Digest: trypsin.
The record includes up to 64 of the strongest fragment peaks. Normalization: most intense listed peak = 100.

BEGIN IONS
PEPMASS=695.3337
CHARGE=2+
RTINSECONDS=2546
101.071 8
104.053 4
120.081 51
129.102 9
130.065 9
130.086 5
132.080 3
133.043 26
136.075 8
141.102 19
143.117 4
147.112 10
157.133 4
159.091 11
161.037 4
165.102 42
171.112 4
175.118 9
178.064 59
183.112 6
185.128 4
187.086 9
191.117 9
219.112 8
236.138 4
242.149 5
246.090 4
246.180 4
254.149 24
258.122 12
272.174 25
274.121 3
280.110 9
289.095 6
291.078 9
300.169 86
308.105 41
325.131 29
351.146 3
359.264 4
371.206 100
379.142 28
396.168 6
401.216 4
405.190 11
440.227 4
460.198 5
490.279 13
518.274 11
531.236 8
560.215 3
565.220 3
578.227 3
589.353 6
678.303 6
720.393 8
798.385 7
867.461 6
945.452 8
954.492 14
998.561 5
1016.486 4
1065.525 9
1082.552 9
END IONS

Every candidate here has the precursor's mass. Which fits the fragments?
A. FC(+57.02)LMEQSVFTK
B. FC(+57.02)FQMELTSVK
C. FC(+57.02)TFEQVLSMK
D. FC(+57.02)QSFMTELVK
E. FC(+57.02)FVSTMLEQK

Option D, FC(+57.02)QSFMTELVK. The matched b and y ions number 3 for A, 4 for B, 3 for C, 9 for D and 3 for E.

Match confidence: secure
Identified fragments: 120.08 Imm-F, 308.11 b(2), 133.04 Imm-C(cam), 954.49 y(8), 147.11 y(1), 129.10 y(1)-H2O, 280.11 a(2), 1082.55 y(9), 1065.53 y(9)-NH3, 720.39 y(6), 101.07 Imm-Q, 589.35 y(5), 867.46 y(7), 130.09 y(1)-NH3, 246.18 y(2), 359.26 y(3), 104.05 Imm-M